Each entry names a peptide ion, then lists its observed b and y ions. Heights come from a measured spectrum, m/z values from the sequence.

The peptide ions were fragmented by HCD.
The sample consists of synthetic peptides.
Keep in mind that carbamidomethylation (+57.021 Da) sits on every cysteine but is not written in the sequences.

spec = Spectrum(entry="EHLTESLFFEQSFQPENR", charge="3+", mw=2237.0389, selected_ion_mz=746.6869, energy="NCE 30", mzs=[175.119,258.132,267.109,289.162,380.193,418.204,479.237,481.241,515.257,552.772,610.283,617.293,643.316,697.315,724.838,790.384,810.399,877.416,879.410,957.468,1005.475,1104.536,1134.517,1233.579,1281.586,1361.637], intensities=[5,9,9,12,6,3,4,2,100,3,4,4,27,9,4,31,23,39,4,41,22,15,9,9,3,2], label=["y1","y4(2+)","b2","y2","b3","y3","b8(2+)","b4","y4","b9(2+)","b5","b10(2+)","y5","b6","b12(2+)","y6","b7","y7","y14(2+)","b8","y8","b9","y9","b10","y10","b11"])

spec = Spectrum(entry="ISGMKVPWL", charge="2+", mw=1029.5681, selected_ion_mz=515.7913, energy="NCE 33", mzs=[132.102,201.123,318.181,357.204,415.234,514.302,616.349,642.397,713.401,830.459,899.481,917.491], intensities=[30,81,23,14,100,15,35,14,24,29,27,32], label=["y1","b2","y2","b7(2+)","y3","y4","b6","y5","b7","y7","b8","y8"])

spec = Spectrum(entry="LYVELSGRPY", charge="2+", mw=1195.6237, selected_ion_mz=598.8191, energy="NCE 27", mzs=[277.155,279.134,376.223,435.235,460.745,492.257,505.266,542.277,579.289,618.350,692.373,821.415,918.504,920.484,1083.547], intensities=[100,22,20,3,7,25,18,3,69,5,60,79,15,91,11], label=["b2","y2","b3","y3","y8(2+)","y4","b4","y9(2+)","y5","b5","y6","y7","b8","y8","y9"])

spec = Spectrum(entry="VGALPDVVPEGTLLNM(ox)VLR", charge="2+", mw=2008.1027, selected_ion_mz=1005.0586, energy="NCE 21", mzs=[175.119,228.134,341.218,553.298,629.845,648.350,652.366,679.379,751.435,761.434,834.953,874.518,891.495,927.014,975.566,977.530,1032.587,1258.682,1357.751,1361.767,1456.819,1571.846,1668.899,1834.998], intensities=[2,11,13,4,3,2,21,1,58,3,69,2,8,1,1,1,4,100,21,1,4,2,24,1], label=["y1","b3","b4","b6","y11(2+)","y5","b7","y12(2+)","b8","y6","y15(2+)","y7","y16(2+)","y17(2+)","y8","b10","y9","y11","y12","b14","y13","y14","y15","b18"])

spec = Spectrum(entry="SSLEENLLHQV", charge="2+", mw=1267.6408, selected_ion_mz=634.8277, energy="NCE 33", mzs=[118.086,175.071,246.145,288.155,383.204,417.198,496.288,546.241,547.796,609.372,723.415,773.368,852.457,981.500,1023.511,1094.584], intensities=[1,25,14,10,100,9,26,1,2,13,25,5,45,47,2,13], label=["y1","b2","y2","b3","y3","b4","y4","b5","y9(2+)","y5","y6","b7","y7","y8","b9","y9"])

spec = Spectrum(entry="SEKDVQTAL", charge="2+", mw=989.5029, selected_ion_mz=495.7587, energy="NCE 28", mzs=[132.102,203.139,217.082,304.187,344.169,394.693,432.245,460.204,559.272,687.331,774.436,788.378,859.416], intensities=[100,77,28,21,28,44,7,22,33,55,26,53,42], label=["y1","y2","b2","y3","b6(2+)","b7(2+)","y4","b4","b5","b6","y7","b7","b8"])

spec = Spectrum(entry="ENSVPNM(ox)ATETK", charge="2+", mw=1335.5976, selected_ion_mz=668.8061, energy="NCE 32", mzs=[147.113,244.093,248.160,331.125,377.203,454.213,478.251,503.747,549.288,696.323,810.366,907.419,1006.487,1093.519], intensities=[1,14,6,25,2,28,5,2,4,3,4,100,4,5], label=["y1","b2","y2","b3","y3","y8(2+)","y4","y9(2+)","y5","y6","y7","y8","y9","y10"])

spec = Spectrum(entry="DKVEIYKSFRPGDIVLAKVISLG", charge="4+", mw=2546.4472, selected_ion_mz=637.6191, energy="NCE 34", mzs=[189.123,244.129,276.155,343.198,389.239,400.766,472.240,474.258,482.261,488.308,512.600,550.295,583.317,585.324,600.696,616.403,621.012,633.846,644.691,687.440,710.883,720.412,735.760,748.388,758.107,768.396,768.782,787.118,792.977,800.524,824.938,836.493,874.473,900.541,931.015,966.533,1030.581], intensities=[68,41,15,33,6,3,29,11,5,4,73,34,20,28,4,14,12,12,10,37,13,26,4,13,6,100,10,17,4,30,90,18,78,12,32,52,13], label=["y2","b2","y3","b3","y4","y8(2+)","b4","b12(3+)","b8(2+)","y5","b13(3+)","b14(3+)","b15(3+)","b5","y17(3+)","y6","b16(3+)","b10(2+)","b17(3+)","y7","b12(2+)","b19(3+)","y20(3+)","b6","b20(3+)","b13(2+)","y21(3+)","b21(3+)","y15(2+)","y8","b14(2+)","y16(2+)","b15(2+)","y17(2+)","b16(2+)","b17(2+)","b18(2+)"])

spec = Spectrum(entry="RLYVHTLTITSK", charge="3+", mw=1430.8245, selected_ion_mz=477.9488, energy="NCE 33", mzs=[147.113,234.145,335.193,385.719,433.256,442.261,448.277,450.761,492.785,532.324,549.324,581.827,662.408,669.383,763.456,770.431,883.515], intensities=[67,30,66,44,42,21,9,4,26,100,32,8,19,20,25,4,5], label=["y1","y2","y3","b6(2+)","b3","b7(2+)","y4","y8(2+)","b8(2+)","b4","y5","y10(2+)","y6","b5","y7","b6","b7"])

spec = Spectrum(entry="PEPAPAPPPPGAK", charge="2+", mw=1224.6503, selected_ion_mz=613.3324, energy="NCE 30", mzs=[147.113,227.103,324.155,332.195,367.713,372.224,395.193,416.240,451.758,469.277,500.285,563.282,566.330,663.382,734.420,831.472,902.509,999.562], intensities=[1,56,10,73,2,3,26,90,9,12,38,4,17,100,10,72,9,50], label=["y1","b2","b3","y7(2+)","y8(2+)","y4","b4","y9(2+)","y10(2+)","y5","y11(2+)","b6","y6","y7","y8","y9","y10","y11"])

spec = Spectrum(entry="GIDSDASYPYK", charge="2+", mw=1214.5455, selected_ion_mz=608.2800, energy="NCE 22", mzs=[147.113,171.113,286.140,310.176,373.172,407.229,488.199,523.227,559.236,570.292,579.769,646.268,657.324,728.361,809.331,843.388,930.420,1045.447,1069.447], intensities=[6,70,34,5,11,55,10,10,6,16,3,5,20,25,6,21,31,100,2], label=["y1","b2","b3","y2","b4","y3","b5","y9(2+)","b6","y4","y10(2+)","b7","y5","y6","b8","y7","y8","y9","b10"])